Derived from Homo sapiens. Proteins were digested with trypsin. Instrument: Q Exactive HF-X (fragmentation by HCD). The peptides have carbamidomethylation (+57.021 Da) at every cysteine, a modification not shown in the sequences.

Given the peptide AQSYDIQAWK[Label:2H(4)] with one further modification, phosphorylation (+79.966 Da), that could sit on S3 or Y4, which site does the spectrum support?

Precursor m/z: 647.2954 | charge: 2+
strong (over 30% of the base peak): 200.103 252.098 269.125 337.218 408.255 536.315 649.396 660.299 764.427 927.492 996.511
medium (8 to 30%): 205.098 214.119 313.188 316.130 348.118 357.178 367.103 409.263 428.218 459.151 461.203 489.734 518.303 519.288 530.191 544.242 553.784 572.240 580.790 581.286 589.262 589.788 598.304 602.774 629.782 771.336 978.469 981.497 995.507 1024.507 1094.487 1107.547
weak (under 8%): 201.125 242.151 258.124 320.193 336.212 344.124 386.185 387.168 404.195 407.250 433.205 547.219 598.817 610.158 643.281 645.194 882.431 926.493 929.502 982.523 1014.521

S3 is the site: AQS[Phospho]YDIQAWK[Label:2H(4)]. Judged by b3 at 367.103 and y7 at 927.492, the fit is to S3 and not to Y4.

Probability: 0.99
Peak labels: [(200.103, "b2"), (242.151, "internal-IQ"), (258.124, "internal-AW"), (269.125, "b3-H3PO4"), (313.188, "internal-IQA"), (320.193, "y2-NH3"), (337.218, "y2"), (357.178, "internal-DIQ"), (367.103, "b3"), (386.185, "internal-QAW"), (408.255, "y3"), (428.218, "internal-DIQA"), (518.303, "y4-H2O"), (519.288, "y4-NH3"), (536.315, "y4"), (547.219, "b5-H3PO4"), (598.304, "prec-H3PO4^2"), (602.774, "y9-H2O^2"), (645.194, "b5"), (649.396, "y5"), (660.299, "b6-H3PO4"), (764.427, "y6"), (927.492, "y7"), (996.511, "y8-H3PO4"), (1094.487, "y8")]